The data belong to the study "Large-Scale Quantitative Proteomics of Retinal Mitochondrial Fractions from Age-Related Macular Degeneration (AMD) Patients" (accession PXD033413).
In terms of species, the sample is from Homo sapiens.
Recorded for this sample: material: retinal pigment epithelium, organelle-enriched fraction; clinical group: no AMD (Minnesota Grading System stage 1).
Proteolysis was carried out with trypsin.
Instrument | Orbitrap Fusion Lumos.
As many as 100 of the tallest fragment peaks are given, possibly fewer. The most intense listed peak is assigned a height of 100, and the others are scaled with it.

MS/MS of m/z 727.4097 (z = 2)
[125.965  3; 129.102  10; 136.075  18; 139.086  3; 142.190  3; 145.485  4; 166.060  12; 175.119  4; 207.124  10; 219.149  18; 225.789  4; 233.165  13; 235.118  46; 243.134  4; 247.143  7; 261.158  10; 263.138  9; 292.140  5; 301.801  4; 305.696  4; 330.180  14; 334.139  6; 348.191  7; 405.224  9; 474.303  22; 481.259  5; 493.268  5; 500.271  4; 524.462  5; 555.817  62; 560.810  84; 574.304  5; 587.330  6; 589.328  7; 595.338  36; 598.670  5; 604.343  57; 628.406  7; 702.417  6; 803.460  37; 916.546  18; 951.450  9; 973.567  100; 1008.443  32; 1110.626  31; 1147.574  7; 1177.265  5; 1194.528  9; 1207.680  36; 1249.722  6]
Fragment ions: y1 at 175.12 | int(PH-CO) at 207.12 | a2 at 219.15 | int(PH) at 235.12 | b2 at 247.14 | int(PHG) at 292.14 | int(PHGI) at 405.22 | y4 at 474.30 | b4 at 481.26 | y10++ at 555.82 | y5 at 589.33 | y11-H2O++ at 595.34 | y11++ at 604.34 | y6 at 702.42 | y7 at 803.46 | y8 at 916.55 | y9 at 973.57 | y10 at 1110.63 | y11 at 1207.68
Best hit: VFPHGITLDLVSR
Reliability: 99%
PTMs: none | Chemical formula: C67H108N18O18 | Mass error: -2.8 ppm | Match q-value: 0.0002 | Organism: Homo sapiens | Precursor neutral mass: 1452.805 Da | Termini: one end was not made by the enzyme | Order not fixed by the main ion series: V1-F2, L10-S12